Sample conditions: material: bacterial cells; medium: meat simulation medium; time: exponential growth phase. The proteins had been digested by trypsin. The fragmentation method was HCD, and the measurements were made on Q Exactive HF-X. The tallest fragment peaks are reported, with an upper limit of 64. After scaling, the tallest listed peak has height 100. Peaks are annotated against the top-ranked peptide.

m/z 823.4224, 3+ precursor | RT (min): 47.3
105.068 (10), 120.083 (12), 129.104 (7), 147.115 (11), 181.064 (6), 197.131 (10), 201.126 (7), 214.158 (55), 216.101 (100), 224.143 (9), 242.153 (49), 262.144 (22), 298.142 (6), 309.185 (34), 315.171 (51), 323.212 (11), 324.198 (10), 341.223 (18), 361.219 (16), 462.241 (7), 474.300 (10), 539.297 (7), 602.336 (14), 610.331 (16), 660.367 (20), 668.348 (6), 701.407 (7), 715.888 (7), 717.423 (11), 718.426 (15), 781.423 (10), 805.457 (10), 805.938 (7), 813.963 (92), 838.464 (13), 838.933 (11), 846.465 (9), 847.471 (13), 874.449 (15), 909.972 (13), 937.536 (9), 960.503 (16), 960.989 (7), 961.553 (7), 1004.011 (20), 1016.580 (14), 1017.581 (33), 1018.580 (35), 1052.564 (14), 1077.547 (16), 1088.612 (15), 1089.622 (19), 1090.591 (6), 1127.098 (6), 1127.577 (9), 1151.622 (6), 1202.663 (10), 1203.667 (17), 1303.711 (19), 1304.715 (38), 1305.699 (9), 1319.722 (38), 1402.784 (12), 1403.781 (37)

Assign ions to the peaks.
602.336 = y5, 701.407 = y6 +V, 838.464 = y7 +H, 937.536 = y8 +V, 1052.564 = y9 +D, 1319.722 = y12 +PAV, 660.367 = y12(2+), 781.423 = y14(2+) +NQ, 838.933 = y15(2+) +D, 874.449 = y16(2+) +A, 909.972 = y17(2+) +A, 960.503 = y18(2+) +T, 1004.011 = y19(2+) +S, 1077.547 = y20(2+) +F, 216.101 = b2 +SQ, 315.171 = b3 +V, 462.241 = b4 +F, 715.888 = y13-17(2+), 298.142 = b3-17, 341.223 = VLQ internal, 120.083 = F immonium

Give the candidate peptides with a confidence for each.
SQVFSTAADNQPAVDVHVLQGER, firm, 99%